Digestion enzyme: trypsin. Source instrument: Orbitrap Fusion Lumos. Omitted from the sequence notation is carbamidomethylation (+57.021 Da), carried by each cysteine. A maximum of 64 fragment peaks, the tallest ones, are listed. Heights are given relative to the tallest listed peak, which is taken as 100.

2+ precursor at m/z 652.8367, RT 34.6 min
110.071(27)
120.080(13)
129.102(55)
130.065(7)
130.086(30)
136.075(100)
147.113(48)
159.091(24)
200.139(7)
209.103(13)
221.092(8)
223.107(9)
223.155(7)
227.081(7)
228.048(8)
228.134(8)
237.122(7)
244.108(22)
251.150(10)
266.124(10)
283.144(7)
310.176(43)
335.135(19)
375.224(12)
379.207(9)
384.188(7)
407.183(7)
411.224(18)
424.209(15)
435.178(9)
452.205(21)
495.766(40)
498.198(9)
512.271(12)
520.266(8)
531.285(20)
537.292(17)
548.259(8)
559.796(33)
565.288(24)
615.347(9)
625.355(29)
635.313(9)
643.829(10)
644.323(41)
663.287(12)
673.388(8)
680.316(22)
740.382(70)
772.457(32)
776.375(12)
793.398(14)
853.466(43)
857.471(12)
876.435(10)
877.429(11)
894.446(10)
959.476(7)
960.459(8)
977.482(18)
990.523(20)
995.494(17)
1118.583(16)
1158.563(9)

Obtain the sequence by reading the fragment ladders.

For precursor m/z 652.8367 and charge 2+: neutral mass 1303.659 Da.

The y series is read from the C-terminus and starts from water plus a proton (19.018):
y1 147.113: +128.095 = K
y2 310.176: +163.063 = Y
y3 411.224: +101.048 = T
y4 512.271: +101.047 = T
y5 625.355: +113.084 = L/I
y6 740.382: +115.027 = possibly D
y7 853.466: +113.084 = L/I
y8 990.523: +137.057 = H
y(n) 1118.583: +128.060 = maybe Q, or A + G; order not shown
Step from the final y ion to the whole peptide (MH+): 186.08 = W

b series, reading in from the N-terminus, initial value a proton (1.007):
b2 244.108: +243.101 = maybe D + Q, or E + N, or G + W; order not shown
b4 452.205: +208.097 = maybe A + H; order not shown
b5 565.288: +113.083 = L/I
b6 680.316: +115.028 = possibly D
b7 793.398: +113.082 = L/I
b8 894.446: +101.048 = T
b9 995.494: +101.048 = T
b10 1158.563: +163.069 = Y
Between the last b ion and the whole peptide (MH+ - H2O): 128.09 = K

Between the cleavages of b 244.108 and y 1118.583, by the precursor mass: 57.02 = G
Between the cleavages of b 244.108 and y 990.523, by the precursor mass: 71.04 = A

Result: WGAHL{115.028}LTTYK, incomplete where a mass is shown. I and L are not distinguished.

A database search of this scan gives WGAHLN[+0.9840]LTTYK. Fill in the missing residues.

115.028 = N[+0.9840] (calculated 115.027)
The peptide's calculated mass is 1303.656 Da.

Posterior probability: 99%
Ion assignments: immonium H (110.071), y1-H2O (129.102), y1-NH3 (130.086), immonium Y (136.075), y1 (147.113), immonium W (159.091), int(AH) (209.103), int(HL-CO) (223.155), b2 (244.108), int(HL) (251.150), int(GAH) (266.124), b5^2 (283.144), y2 (310.176), int(GAHL) (379.207), y3 (411.224), a4 (424.209), b4 (452.205), y8^2 (495.766), y4 (512.271), y9^2 (531.285), a5 (537.292), y10^2 (559.796), b5 (565.288), y5 (625.355), prec-H2O^2 (643.829), prec-NH3^2 (644.323), b6-NH3 (663.287), b6 (680.316), y6 (740.382), b7-NH3 (776.375), b7 (793.398), y7 (853.466), b8-H2O (876.435), b8 (894.446), b9-H2O (977.482), y8 (990.523), b9 (995.494), y10 (1118.583), b10 (1158.563)